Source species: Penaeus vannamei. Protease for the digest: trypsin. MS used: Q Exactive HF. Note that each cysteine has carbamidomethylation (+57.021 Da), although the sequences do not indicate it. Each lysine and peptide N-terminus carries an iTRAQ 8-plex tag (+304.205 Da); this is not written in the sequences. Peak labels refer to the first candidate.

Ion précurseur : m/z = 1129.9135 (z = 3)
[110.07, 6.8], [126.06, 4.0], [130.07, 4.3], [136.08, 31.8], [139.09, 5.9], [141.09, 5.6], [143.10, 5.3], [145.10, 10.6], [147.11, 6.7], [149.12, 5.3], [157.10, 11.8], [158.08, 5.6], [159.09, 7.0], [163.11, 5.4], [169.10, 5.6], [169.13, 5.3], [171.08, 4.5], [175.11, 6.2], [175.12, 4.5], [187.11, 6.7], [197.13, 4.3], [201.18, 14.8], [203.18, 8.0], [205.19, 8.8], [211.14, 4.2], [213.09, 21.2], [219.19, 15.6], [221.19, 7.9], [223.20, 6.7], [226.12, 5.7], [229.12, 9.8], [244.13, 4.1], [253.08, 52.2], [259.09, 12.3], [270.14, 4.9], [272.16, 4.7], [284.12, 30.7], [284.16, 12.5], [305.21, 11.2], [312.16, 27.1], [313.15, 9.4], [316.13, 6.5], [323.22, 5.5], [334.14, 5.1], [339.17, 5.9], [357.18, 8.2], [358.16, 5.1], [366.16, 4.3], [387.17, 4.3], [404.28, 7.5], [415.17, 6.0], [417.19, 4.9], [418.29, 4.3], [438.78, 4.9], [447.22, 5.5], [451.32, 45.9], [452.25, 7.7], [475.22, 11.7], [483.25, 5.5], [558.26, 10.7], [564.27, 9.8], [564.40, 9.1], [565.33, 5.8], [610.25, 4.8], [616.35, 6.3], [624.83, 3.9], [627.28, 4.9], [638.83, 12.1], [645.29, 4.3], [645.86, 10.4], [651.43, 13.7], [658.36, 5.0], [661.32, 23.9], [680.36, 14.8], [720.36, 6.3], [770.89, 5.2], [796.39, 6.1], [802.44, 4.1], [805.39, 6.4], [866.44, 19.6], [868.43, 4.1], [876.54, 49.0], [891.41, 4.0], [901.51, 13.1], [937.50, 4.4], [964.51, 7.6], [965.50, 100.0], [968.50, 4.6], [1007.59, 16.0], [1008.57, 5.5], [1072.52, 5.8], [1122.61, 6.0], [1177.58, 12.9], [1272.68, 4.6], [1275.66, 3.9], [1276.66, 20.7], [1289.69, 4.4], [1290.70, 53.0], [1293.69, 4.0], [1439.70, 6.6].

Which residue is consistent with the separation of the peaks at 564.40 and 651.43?
Gap: 87.03 | Match: serine (S) | Residue mass: 87.03

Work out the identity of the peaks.
  965.50 b5
  1290.70 y9
  876.54 y5
  451.32 y1
  136.08 immonium Y
  284.12 internal PAD
  312.16 internal VPD
  213.09 internal PD
  1276.66 b8
  866.44 b4
  1007.59 y6
  680.36 b3
  651.43 y3
  901.51 b5-CH4SO
  1177.58 b7
  259.09 internal EE
  475.22 internal PDVY
  645.86 y9++
  229.12 internal ID
  564.40 y2
  452.25 b1
  159.09 immonium W
  187.11 internal SV
  1439.70 b9
  415.17 internal PADM
  1122.61 y7
  565.33 b2
  226.12 internal PQ
  169.10 internal PA
  169.13 internal VP-CO
  358.16 internal VEE
  417.19 internal TSVE
  438.78 y5++
  1272.68 y9-H2O
  197.13 internal VP
  211.14 internal LP
  802.44 b4-CH4SO

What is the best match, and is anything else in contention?
M[+15.9949]IDWVPDVYTSVEELPADMPQSLK [0.99]

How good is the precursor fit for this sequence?
The expected m/z is 1129.9153, making the error -1.6 ppm.

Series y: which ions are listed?
y1, y2, y3, y5, y6, y7 and y9.